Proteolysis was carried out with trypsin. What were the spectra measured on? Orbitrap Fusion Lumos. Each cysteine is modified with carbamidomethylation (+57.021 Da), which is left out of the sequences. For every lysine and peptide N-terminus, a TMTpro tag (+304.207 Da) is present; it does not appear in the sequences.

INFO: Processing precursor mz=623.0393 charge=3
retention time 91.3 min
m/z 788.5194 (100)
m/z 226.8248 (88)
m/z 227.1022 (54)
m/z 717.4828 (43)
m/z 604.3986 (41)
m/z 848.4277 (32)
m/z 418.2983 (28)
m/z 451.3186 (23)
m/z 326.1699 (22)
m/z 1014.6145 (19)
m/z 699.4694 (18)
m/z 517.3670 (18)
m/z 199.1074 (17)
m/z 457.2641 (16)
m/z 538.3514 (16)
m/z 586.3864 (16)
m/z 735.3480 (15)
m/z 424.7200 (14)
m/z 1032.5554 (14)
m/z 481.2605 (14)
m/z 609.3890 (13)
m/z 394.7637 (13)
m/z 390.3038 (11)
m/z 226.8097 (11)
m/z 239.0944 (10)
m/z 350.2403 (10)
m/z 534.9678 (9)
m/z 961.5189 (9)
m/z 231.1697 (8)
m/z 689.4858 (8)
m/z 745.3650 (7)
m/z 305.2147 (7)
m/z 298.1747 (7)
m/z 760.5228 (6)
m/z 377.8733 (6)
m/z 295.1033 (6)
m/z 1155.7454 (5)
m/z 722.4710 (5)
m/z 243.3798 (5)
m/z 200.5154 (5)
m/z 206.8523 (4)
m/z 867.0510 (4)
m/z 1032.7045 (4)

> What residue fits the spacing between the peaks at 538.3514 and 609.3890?
Gap of 71.0376 observed, consistent with residue mass 71.0371 for alanine (A).

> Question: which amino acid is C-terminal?
K (lysine).

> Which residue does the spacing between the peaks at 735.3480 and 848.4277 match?
Measured gap 113.0797 versus residue mass 113.0841: a match to leucine or isoleucine (L/I).

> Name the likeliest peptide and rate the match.
DADELLAILASK (prob. 99%)

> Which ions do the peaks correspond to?
305.2147 is whole tag, 451.3186 is y1, 538.3514 is y2, 609.3890 is y3, 722.4710 is y4, 735.3480 is b4, 848.4277 is b5, 961.5189 is b6, 1032.5554 is b7

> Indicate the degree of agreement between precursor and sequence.
With a calculated m/z of 623.0393, the error comes to +0.1 ppm.